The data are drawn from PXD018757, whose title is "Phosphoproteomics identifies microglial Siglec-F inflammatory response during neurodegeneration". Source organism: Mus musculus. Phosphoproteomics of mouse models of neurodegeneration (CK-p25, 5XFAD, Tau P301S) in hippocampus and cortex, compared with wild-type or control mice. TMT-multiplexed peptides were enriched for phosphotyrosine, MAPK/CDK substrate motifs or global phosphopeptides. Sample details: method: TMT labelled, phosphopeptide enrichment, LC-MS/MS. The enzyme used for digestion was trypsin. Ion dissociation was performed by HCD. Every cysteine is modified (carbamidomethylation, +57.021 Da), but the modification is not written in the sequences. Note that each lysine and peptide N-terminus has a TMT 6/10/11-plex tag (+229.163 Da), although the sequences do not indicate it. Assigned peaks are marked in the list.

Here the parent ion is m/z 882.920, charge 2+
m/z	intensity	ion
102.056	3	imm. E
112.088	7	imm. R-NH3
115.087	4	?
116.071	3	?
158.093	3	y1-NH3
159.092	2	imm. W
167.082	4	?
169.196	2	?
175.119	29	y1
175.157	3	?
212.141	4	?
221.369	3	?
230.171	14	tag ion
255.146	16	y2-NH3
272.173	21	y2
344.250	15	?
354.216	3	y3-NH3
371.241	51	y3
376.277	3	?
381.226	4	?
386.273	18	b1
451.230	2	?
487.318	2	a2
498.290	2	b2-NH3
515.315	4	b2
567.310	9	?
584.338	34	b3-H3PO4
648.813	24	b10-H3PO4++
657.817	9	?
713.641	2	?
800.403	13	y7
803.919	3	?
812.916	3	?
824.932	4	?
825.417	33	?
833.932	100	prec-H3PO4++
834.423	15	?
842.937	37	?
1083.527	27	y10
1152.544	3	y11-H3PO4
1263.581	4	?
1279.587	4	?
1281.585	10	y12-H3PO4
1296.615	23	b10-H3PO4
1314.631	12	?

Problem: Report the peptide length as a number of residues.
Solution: Its length is 13 residues.

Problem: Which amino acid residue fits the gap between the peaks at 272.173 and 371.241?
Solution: gap=99.068; residue=valine (V); residue mass=99.068

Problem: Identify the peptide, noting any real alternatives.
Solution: RES[Phospho]PGEWGADVPR
ID confidence: 0.99
Other contenders: none

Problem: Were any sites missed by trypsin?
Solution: The count is 1, after R1.

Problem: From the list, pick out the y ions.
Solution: y1, y2, y3, y7 and y10.